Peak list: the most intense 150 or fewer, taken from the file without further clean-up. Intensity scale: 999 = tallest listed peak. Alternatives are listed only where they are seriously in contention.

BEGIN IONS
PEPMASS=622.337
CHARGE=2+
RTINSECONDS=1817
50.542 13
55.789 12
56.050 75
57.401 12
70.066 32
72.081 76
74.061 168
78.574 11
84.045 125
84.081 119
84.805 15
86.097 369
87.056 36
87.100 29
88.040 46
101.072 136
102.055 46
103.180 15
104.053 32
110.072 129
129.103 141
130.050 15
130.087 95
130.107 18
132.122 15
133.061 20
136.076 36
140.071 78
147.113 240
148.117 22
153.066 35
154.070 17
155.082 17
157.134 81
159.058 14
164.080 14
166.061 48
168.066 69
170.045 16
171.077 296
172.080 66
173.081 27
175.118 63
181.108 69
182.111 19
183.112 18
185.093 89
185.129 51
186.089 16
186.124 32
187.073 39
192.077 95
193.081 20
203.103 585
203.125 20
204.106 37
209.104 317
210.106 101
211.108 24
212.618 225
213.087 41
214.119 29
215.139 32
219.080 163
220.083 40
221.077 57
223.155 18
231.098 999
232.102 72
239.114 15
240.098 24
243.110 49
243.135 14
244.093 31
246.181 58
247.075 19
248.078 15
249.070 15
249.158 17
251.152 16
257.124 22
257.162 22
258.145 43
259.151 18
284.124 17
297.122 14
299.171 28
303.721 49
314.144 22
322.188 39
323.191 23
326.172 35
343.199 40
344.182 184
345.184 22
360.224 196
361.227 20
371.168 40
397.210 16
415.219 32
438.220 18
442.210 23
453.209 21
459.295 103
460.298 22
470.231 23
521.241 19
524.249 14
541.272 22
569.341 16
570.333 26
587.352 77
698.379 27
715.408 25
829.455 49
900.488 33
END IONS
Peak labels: V immonium at 72.081, a_1 at 74.061, E-H2O immonium at 84.045, K-NH3 immonium at 84.081, L/I immonium at 86.097, N immonium at 87.056, L/I immonium M+1 at 87.100, Q immonium at 101.072, E immonium at 102.055, y_1-H2O at 129.103, y_1-NH3 at 130.087, y_1-H2O M+1 at 130.107, y_1 at 147.113, y_1 M+1 at 148.117, LA-CO internal at 157.134, LA internal at 185.129, AN internal at 186.089, VN-CO internal at 186.124, a_2 at 203.103, a_2 M+1 at 204.106, b_2-H2O at 213.087, VN internal at 214.119, EL-CO internal at 215.139, b_2 at 231.098, b_2 M+1 at 232.102, NQ internal at 243.110, EL internal at 243.135, y_2 at 246.181, QQ internal at 257.124, LAN internal at 299.171, ANQ internal at 314.144, b_3-H2O at 326.172, y_3-NH3 at 343.199, b_3 at 344.182, b_3 M+1 at 345.184, y_3 at 360.224, y_3 M+1 at 361.227, NQQ internal at 371.168, b_4-H2O at 397.210, b_4 at 415.219, y_4 at 459.295, y_4 M+1 at 460.298, y_5 at 587.352, y_6-NH3 at 698.379, y_6 at 715.408, y_7 at 829.455, y_8 at 900.488
Peptide call: TELANQQVNVK 0.99
Molecular formula: C52H90N16O19; Calculated mass: 1242.6568 Da; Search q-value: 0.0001; Neutral mass: 1242.659 Da

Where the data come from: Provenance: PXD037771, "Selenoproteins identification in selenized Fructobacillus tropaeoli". Sample species: Fructobacillus tropaeoli. Experimental condition: strain: CRL 2034; material: cell-free extract; medium: MRSf; time: 24 h growth; extract: size-exclusion chromatography selenium peak fraction, trypsin digest. Protease used: trypsin. Spectra were acquired by HCD fragmentation; the instrument was Q Exactive HF.